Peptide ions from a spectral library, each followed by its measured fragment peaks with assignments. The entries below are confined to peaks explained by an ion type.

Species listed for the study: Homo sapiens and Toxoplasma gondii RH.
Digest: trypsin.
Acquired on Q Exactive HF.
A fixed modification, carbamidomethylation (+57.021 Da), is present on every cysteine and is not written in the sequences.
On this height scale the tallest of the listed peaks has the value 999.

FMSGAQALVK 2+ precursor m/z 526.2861
120.0812 50 imm. F
129.1026 16 y1-H2O
147.1131 13 y1
251.1219 118 a2
279.1151 18 b2
558.3599 16 y5
629.3992 30 y6
686.4229 141 y7
773.4524 999 y8
904.4942 153 y9
Probability correct: 0.99

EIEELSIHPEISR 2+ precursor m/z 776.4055
175.1195 64 y1
215.1393 82 a2
225.1229 36 b2-H2O
243.1336 42 b2
259.0938 52 int. EE
354.1674 68 b3-H2O
372.1760 82 b3
483.2117 47 b4-H2O
501.2174 35 b4
601.3309 746 y5
655.3369 76 y11++
683.3218 79 b6-H2O
701.3379 63 b6
720.3739 38 y6-H2O
738.3914 691 y6
938.5064 999 y8
1051.5854 445 y9
1180.6243 460 y10
1309.6768 642 y11
Probability correct: 0.99

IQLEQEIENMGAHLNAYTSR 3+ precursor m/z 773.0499
242.1504 140 b2
258.1093 42 int. EQ
371.1945 76 int. QLE
375.1332 54 int. ENM
481.2413 67 y8++
500.2332 82 int. LEQE
526.2587 59 y4
545.2753 61 y10++
597.2985 108 y5
610.7986 44 y11++
667.8174 122 y12++
711.3457 400 y6
723.3361 158 y13-H2O++
732.3391 194 y13++
780.3718 42 y14-NH3++
788.8771 232 y14++
824.4270 522 y7
844.4034 63 y15-H2O++
853.3995 179 y15++
908.9228 383 y16-NH3++
917.4397 129 y16++
961.4879 589 y8
972.9506 110 y17-H2O++
1029.9835 61 y18-NH3++
1032.5249 191 y9
1038.4952 247 y18++
1089.5446 999 y10
1220.5804 362 y11
1334.6323 512 y12
1463.6714 751 y13
1576.7589 301 y14
Probability correct: 0.99